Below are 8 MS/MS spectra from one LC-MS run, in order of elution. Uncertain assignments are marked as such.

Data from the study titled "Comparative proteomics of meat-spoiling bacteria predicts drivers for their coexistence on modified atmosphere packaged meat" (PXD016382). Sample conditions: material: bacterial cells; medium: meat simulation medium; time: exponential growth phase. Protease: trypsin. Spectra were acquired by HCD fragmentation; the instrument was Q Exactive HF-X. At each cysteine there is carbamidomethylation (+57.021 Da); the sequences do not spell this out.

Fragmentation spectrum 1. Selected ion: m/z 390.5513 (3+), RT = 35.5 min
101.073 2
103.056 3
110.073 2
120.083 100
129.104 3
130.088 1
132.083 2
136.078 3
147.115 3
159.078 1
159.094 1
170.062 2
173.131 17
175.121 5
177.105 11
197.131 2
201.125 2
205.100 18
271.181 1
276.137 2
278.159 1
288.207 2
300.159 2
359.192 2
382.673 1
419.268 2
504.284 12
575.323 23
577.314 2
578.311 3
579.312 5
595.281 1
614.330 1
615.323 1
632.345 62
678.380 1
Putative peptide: SLTGDYLSGKK as its M+1 isotope
Reliability: 0.45
Could also be: something unlisted 0.55
What each peak is:
- 130.088: y1-NH3
- 136.078: imm. Y
- 147.115: y1
- 173.131: a2
- 201.125: b2
- 359.192: b4
- 419.268: y4
- 678.380: y6-NH3

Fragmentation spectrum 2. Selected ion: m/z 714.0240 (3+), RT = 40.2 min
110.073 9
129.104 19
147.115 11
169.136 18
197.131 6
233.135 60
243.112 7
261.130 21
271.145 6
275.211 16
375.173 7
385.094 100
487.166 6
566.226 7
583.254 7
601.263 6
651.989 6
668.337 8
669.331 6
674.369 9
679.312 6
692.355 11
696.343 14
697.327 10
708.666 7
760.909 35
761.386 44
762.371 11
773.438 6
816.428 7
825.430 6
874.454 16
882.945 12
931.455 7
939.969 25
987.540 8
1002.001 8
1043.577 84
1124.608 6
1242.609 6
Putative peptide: M[+15.9949]LNDEPVEAHILPCGGDKK as its M+1 isotope
Reliability: 0.99
What each peak is:
- 110.073: imm. H
- 129.104: y1-H2O
- 147.115: y1
- 197.131: b2-CH4SO
- 233.135: a2
- 261.130: b2
- 275.211: y2
- 375.173: b3
- 487.166: internal PCGGD
- 692.355: precursor-CH4SO 3+
- 760.909: y14 2+
- 816.428: y15-H2O 2+
- 825.430: y15 2+
- 874.454: y8
- 882.945: y16 2+
- 931.455: y17-NH3 2+
- 939.969: y17 2+
- 987.540: y9
- 1124.608: y10

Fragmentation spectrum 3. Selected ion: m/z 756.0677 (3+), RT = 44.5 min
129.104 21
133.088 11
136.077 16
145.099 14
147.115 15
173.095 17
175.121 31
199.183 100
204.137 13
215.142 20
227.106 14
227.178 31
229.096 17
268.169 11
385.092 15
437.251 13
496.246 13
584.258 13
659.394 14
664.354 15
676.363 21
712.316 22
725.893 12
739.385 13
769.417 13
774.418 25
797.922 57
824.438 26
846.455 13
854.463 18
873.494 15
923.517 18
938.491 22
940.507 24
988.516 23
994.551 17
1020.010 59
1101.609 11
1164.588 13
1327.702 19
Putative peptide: IISEMHVQPEIDVDNEIRK as its M+1 isotope
Reliability: 0.99
What each peak is:
- 129.104: y1-H2O
- 147.115: y1
- 199.183: a2
- 227.106: internal PE
- 227.178: b2
- 437.251: y7 2+
- 659.394: y5
- 664.354: y11 2+
- 769.417: y13-NH3 2+
- 774.418: y6
- 846.455: y14 2+
- 873.494: y7
- 938.491: b8
- 988.516: y8
- 1020.010: y17 2+
- 1101.609: y9
- 1164.588: b10
- 1327.702: y11

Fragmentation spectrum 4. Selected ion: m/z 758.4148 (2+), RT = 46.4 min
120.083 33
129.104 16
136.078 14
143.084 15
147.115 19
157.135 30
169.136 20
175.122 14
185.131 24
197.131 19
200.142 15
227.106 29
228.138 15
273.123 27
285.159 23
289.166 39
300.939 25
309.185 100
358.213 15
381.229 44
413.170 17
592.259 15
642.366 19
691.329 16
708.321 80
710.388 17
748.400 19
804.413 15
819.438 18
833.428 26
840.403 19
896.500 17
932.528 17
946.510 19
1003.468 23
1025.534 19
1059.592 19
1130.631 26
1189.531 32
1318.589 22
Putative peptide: AISFAESVTIDPHK as its M+1 isotope
Reliability: 0.80
Could also be: something unlisted 0.20
What each peak is:
- 120.083: imm. F
- 129.104: y1-H2O
- 147.115: y1
- 157.135: a2
- 185.131: b2
- 381.229: y3
- 710.388: y6
- 896.500: y8
- 1025.534: y9

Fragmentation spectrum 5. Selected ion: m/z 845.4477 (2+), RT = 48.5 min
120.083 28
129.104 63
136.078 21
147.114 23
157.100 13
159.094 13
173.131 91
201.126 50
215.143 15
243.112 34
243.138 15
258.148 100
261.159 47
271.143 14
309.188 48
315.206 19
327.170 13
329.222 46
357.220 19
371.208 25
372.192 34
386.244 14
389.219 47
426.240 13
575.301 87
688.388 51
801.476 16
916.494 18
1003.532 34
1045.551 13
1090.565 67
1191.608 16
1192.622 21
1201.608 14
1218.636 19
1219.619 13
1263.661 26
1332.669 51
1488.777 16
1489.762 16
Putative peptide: SIGVNQSSDILWQNK as its M+1 isotope
Reliability: 0.99
What each peak is:
- 129.104: y1-H2O
- 147.114: y1
- 157.100: internal GV
- 159.094: imm. W
- 173.131: a2
- 201.126: b2
- 243.112: internal NQ
- 258.148: b3
- 261.159: y2
- 271.143: internal GVN
- 329.222: a4
- 357.220: b4
- 371.208: y3-H2O
- 372.192: y3-NH3
- 389.219: y3
- 575.301: y4
- 688.388: y5
- 801.476: y6
- 916.494: y7
- 1003.532: y8
- 1090.565: y9
- 1201.608: y10-NH3
- 1218.636: y10
- 1332.669: y11

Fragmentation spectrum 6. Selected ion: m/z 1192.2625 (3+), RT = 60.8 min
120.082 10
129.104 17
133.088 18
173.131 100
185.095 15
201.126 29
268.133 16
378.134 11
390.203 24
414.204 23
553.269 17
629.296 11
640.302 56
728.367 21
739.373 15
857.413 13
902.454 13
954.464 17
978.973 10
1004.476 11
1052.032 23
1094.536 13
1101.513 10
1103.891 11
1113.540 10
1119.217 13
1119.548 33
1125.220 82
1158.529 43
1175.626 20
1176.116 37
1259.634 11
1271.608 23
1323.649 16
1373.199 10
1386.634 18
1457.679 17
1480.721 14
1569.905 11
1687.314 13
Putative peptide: TVPSTQSQVEFAQTLKEELADLGM[+15.9949]SQVSYNEK as its M+1 isotope
Reliability: 0.90
What each peak is:
- 120.082: imm. F
- 129.104: y1-H2O
- 173.131: a2
- 185.095: internal PS
- 201.126: b2
- 268.133: y4-H2O 2+
- 390.203: y3
- 414.204: internal PSTQ
- 553.269: y4
- 629.296: internal PSTQSQ
- 640.302: y5
- 739.373: y6
- 954.464: y8
- 978.973: y17 2+
- 1101.513: y9
- 1125.220: y30 3+
- 1158.529: y10
- 1271.608: y11
- 1323.649: y23 2+
- 1373.199: y24 2+
- 1386.634: y12
- 1457.679: y13
- 1480.721: y26 2+
- 1687.314: y30 2+

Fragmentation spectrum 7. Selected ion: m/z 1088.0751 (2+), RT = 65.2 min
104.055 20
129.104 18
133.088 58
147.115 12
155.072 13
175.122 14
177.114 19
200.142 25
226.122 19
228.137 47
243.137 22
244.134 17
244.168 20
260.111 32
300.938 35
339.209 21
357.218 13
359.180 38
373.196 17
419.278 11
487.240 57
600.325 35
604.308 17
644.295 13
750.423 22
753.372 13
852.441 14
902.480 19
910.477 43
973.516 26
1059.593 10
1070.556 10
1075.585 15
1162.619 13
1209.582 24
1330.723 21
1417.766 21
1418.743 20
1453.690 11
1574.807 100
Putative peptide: NLMQIPWESPIDYGLLER as its M+1 isotope
Reliability: 0.90
What each peak is:
- 104.055: imm. M
- 175.122: y1
- 200.142: a2
- 228.137: b2
- 339.209: internal QIP
- 359.180: b3
- 373.196: internal LMQ
- 487.240: b4
- 600.325: b5
- 750.423: y6
- 1075.585: y9
- 1162.619: y10
- 1574.807: y13

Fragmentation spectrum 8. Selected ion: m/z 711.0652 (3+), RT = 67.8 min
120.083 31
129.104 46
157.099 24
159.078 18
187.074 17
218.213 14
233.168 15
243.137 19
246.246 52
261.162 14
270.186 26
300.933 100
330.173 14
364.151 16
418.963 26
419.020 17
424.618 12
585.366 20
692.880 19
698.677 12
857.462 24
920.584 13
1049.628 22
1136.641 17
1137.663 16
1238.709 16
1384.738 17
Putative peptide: GVIFTDIFTALTEHPELVK as its M+1 isotope
Reliability: 0.90
What each peak is:
- 120.083: imm. F
- 129.104: a2
- 157.099: b2
- 270.186: b3
- 364.151: internal FTD
- 585.366: y5
- 692.880: y12 2+
- 857.462: y15 2+
- 1136.641: y10